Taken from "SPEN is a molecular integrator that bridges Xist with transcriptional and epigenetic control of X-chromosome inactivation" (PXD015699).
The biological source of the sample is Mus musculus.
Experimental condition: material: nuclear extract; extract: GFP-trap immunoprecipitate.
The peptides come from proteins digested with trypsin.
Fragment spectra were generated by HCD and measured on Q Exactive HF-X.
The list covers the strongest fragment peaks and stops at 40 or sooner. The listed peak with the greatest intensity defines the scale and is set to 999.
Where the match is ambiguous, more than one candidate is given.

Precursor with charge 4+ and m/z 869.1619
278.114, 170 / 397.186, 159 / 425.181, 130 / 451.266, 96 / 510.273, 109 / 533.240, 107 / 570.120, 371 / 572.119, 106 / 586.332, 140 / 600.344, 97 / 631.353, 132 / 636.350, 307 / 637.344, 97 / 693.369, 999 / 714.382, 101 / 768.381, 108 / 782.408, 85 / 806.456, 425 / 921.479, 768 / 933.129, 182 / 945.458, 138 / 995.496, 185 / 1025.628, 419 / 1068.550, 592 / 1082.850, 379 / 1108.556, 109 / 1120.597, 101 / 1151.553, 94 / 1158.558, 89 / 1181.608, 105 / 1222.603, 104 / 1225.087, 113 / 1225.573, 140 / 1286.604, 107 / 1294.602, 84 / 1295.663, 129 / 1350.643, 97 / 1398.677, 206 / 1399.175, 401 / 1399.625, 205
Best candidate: GYGFIEYEKAQSSQDAVSSMNLFDLGGQYLR (confidence 90%)
PTMs: none; Formula: C154H229N39O51S; Mass error: -1.7 ppm; Intensity explained: 47%; From protein: Poly(U)-binding-splicing factor PUF60 (Puf60, Q3UEB3); Measured neutral mass: 3472.618 Da; Order taken from the database: G1-G3, I5-A10, S12-M20, N21-L22, G27-Q28, Y29-R31
Peak annotations: y3 (451.266) | y5 (636.350) | y6 (693.369) | y7 (806.456) | y8 (921.479) | y9 (1068.550) | y11 (1295.663) | b3 (278.114) | b4 (425.181) | b10 (1158.558) | b11 (1286.604) | a4 (397.186)